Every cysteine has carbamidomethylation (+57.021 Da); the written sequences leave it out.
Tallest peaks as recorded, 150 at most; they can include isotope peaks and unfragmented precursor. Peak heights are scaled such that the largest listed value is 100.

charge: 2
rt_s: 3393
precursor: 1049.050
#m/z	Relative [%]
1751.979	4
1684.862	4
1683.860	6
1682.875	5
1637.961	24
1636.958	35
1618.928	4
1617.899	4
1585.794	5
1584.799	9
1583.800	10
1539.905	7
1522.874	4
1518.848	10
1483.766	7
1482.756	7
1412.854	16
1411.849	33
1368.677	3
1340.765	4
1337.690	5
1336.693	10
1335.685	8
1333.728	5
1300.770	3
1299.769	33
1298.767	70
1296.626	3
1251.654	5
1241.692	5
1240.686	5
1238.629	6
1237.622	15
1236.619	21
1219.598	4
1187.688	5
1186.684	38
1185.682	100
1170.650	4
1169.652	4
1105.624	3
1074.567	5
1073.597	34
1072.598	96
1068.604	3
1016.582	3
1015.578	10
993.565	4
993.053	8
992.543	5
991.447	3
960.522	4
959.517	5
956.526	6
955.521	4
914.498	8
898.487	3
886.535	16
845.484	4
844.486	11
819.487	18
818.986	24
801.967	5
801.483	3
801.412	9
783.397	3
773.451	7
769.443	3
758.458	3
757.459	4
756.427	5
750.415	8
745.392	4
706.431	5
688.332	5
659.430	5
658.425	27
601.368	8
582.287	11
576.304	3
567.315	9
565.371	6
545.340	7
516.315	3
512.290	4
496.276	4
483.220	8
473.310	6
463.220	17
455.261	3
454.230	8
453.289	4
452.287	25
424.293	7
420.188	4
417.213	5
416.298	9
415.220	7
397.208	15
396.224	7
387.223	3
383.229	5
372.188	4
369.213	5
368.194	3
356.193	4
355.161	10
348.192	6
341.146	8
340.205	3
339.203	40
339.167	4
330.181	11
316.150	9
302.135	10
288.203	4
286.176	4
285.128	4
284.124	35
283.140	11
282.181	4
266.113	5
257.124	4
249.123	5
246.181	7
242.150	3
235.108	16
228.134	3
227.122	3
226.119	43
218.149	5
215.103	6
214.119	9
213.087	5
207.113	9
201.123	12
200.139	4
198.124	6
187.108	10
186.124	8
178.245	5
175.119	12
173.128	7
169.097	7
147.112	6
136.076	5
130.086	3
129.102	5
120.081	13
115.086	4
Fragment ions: 147.11 y1+ +K, 246.18 y2+ +V, 473.31 y4+ +QV, 601.37 y5+ +Q, 757.46 y7+ +GV, 844.49 y8+ +S, 959.52 y9+ +D, 1236.62 y11+ +YN, 1335.69 y12+ +V, 1482.76 y13+ +F, 1583.80 y14+ +T, 1682.88 y15+ +V, 898.49 y16++ +I, 215.10 b2+ +N[+0.9840]V, 302.14 b3+ +S, 415.22 b4+ +I, 129.10 y1-H2O+, 130.09 y1-NH3+, 1219.60 y11-NH3+, 783.40 y14-H2O++, 284.12 b3-H2O+, 397.21 b4-H2O+, 496.28 b5-H2O+, 187.11 a2+, 387.22 a4+, 120.08 imm F, 136.08 imm Y, 285.13 b3-H2O+ iso1, 758.46 y7+ iso1, 845.48 y8+ iso1, 960.52 y9+ iso1, 1237.62 y11+ iso1, 1238.63 y11+ iso2, 1336.69 y12+ iso1, 1337.69 y12+ iso2, 1483.77 y13+ iso1, 1584.80 y14+ iso1, 1585.79 y14+ iso2
Top hit: N[+0.9840]VSIVTFVYNDSGVQQVVK
ID confidence: confident
Modified residues: deamidation on N1; Calculated monoisotopic mass: 2096.0790 Da; Share of listed intensity explained: 20%; Bond coverage: 14 of 18; Order not shown by the fragments: N1-V2, Y9-N10, G13-V14, Q16-V17

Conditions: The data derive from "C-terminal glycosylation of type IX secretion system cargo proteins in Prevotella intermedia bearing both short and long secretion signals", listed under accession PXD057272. Derived from Prevotella intermedia ATCC 25611 = DSM 20706. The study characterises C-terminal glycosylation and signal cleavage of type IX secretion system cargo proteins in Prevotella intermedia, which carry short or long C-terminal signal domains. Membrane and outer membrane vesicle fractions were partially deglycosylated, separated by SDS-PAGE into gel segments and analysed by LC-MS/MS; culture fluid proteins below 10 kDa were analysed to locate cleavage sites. Conditions of this sample: strain: ATCC 25611; medium: brain-heart infusion and tryptic soy broth with hemin, vitamin K and cysteine; time: 24 h growth. Protease for the digest: trypsin. What were the spectra measured on? Orbitrap Fusion Lumos.